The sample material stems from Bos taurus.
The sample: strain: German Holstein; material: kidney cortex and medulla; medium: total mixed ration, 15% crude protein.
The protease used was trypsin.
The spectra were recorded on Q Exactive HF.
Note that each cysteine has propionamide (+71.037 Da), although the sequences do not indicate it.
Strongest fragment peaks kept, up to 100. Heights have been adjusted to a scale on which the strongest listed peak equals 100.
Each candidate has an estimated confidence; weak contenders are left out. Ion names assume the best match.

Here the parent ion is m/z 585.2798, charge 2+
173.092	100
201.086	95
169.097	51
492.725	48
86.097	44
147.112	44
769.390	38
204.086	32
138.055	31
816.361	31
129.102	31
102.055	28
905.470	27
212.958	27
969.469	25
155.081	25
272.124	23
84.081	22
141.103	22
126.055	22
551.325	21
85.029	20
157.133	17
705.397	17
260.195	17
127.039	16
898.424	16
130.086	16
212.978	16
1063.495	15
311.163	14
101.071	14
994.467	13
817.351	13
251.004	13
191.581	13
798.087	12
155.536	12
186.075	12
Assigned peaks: 147.112 (y1 +K) | 260.195 (y2 +I) | 769.390 (y6) | 898.424 (y7 +E) | 969.469 (y8 +A) | 201.086 (b2 +AE) | 272.124 (b3 +A) | 129.102 (y1-H2O) | 130.086 (y1-NH3) | 173.092 (a2) | 84.081 (imm(K-NH3)) | 86.097 (imm(L/I)) | 101.071 (imm(Q)) | 102.055 (imm(E))
Putative peptide: AEAESMYQIK (moderate); AEAEAM[Oxidation]YQIK (very low)
More than one peptide fits the precursor and some of the fragments.